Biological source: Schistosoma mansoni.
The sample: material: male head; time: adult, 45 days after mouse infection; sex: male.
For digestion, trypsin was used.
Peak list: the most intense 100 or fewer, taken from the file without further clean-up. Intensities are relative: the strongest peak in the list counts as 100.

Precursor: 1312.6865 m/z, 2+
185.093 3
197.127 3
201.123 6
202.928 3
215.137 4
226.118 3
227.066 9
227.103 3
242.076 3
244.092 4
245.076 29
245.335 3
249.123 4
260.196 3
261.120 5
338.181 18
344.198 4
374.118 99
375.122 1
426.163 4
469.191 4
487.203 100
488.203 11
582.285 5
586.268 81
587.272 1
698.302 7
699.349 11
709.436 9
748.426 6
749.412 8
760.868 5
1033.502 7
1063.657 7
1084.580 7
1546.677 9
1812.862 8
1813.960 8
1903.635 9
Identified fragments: 260.196 [y2 +LK], 709.436 [y6], 245.076 [b2 +(ac)-SD], 374.118 [b3 +E], 487.203 [b4 +L], 586.268 [b5 +V], 699.349 [b6 +L], 227.066 [b2-H2O], 469.191 [b4-H2O], 375.122 [b3+i], 488.203 [b4+i], 587.272 [b5+i]
Sequence: (ac)-SDELVLLDAQC(cam)AFILGQHQLALK (probable)
Monoisotopic mass: 2623.3680 Da
Share of listed intensity explained: 70%
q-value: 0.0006
Taxon: Schistosoma mansoni
Neutral mass: 2623.358 Da
Order taken from the database: S1-D2, L7-Q17, H18-A21, L22-K23